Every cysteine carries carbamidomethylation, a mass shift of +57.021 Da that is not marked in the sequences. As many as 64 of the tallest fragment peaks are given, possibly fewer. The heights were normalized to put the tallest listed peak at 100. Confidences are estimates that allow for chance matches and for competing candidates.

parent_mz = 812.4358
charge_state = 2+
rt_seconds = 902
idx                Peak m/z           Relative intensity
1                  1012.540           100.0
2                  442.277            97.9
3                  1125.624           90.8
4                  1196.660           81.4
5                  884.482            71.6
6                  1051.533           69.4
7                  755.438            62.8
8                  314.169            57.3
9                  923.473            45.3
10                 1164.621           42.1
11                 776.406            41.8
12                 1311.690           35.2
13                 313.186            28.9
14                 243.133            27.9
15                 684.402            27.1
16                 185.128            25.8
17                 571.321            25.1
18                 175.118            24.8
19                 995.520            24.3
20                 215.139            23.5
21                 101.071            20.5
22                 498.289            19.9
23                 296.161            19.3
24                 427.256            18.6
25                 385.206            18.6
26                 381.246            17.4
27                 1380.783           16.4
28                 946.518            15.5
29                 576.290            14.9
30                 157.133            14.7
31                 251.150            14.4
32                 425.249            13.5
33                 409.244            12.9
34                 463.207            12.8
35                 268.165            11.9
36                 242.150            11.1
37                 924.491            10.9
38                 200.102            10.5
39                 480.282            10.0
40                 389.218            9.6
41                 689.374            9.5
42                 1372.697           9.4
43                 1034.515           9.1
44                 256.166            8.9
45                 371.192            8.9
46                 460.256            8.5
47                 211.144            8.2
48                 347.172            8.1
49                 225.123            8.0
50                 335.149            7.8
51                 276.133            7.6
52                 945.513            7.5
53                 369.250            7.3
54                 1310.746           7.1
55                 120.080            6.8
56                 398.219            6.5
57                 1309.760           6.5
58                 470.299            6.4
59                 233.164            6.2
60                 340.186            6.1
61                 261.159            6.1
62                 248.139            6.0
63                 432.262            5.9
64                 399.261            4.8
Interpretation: IAQFLQFSLIQCR, 0.99
PTMs: only the fixed ones
Elemental formula: C74H118N20O19S
Cleavages seen: 11 of 12
Order not shown by the fragments: I1-A2
Assignments:
m/z 175.118: y1
m/z 335.149: y2
m/z 463.207: y3
m/z 576.290: y4
m/z 689.374: y5
m/z 776.406: y6
m/z 923.473: y7
m/z 1051.533: y8
m/z 1164.621: y9
m/z 1311.690: y10
m/z 185.128: b2
m/z 313.186: b3
m/z 460.256: b4
m/z 1034.515: y8-NH3
m/z 296.161: b3-NH3
m/z 157.133: a2
m/z 432.262: a4
m/z 347.172: AQF internal
m/z 389.218: QFL internal
m/z 101.071: imm Q
m/z 120.080: imm F

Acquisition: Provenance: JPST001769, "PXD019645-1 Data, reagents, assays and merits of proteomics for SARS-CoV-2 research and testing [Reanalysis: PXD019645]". Enzymatic digestion was performed using trypsin. Instrument for these spectra: Orbitrap Fusion Lumos.